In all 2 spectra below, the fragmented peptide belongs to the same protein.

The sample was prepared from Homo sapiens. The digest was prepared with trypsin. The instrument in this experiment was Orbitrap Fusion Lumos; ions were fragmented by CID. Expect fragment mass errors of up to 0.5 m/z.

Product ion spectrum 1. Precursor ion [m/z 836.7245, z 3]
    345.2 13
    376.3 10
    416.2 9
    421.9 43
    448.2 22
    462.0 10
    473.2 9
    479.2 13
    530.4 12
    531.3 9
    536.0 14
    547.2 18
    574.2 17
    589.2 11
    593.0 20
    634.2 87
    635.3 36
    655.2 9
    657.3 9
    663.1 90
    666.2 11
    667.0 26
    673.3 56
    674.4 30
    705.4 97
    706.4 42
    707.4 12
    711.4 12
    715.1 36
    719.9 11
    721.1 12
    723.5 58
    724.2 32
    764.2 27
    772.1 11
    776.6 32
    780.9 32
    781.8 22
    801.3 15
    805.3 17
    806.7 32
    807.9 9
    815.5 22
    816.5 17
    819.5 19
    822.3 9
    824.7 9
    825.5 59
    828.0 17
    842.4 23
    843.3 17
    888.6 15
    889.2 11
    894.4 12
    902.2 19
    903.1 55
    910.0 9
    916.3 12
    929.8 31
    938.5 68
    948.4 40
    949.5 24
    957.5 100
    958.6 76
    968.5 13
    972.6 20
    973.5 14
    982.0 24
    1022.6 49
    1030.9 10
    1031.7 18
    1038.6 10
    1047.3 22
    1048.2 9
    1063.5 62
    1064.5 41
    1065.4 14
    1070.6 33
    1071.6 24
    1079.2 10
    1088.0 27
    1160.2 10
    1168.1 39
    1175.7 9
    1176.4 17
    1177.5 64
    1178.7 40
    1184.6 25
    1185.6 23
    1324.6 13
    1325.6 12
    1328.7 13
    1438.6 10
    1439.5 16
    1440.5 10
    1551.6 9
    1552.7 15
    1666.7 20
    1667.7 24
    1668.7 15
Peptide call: (tmt)-WGTVC(cam)DDNFNIDHASVIC(cam)R
Conf.: 0.99
Runners-up: none
Fragment assignments:
448.2,y3
547.2,y4
634.2,y5
705.4,y6
842.4,y7
421.9,y7^2
957.5,y8
479.2,y8^2
1070.6,y9
536.0,y9^2
1184.6,y10
593.0,y10^2
666.2,y11^2
723.5,y12^2
780.9,y13^2
1047.3,y18^2
416.2,b1
473.2,b2
673.3,b4
948.4,b6
1063.5,b7
1177.5,b8
1324.6,b9
663.1,b9^2
1438.6,b10
719.9,b10^2
1551.6,b11
776.6,b11^2
1666.7,b12
1030.9,b16^2
1088.0,b17^2
972.6,b15-18^2
635.3,y5 13C
674.4,b4 13C
706.4,y6 13C
949.5,b6 13C
958.6,y8 13C
1064.5,b7 13C
1071.6,y9 13C
1325.6,b9 13C
1667.7,b12 13C

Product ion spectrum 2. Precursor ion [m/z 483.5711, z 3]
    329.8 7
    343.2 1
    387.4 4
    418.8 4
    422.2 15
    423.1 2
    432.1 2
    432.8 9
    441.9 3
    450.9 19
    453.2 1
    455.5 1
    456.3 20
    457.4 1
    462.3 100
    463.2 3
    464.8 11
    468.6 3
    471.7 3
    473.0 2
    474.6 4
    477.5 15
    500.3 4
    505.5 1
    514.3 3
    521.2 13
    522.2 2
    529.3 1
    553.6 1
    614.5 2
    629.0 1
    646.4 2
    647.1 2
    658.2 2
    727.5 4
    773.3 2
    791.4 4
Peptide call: (tmt)-IWM(ox)DHVSC(cam)R
Conf.: 0.99
Runners-up: none
Fragment assignments:
422.2,y3
521.2,y4
329.8,y5^2
791.4,b4
464.8,b5^2
514.3,b6^2
477.5,precursor-18^3
423.1,y3 13C
522.2,y4 13C

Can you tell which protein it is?
Scavenger receptor cysteine-rich type 1 protein M130 (CD163, Q86VB7).

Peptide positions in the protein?
IWMDHVSCR (113-121), WGTVCDDNFNIDHASVICR (180-198).

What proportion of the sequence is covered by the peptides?
They cover 2% of the protein, 28 of its 1156 residues.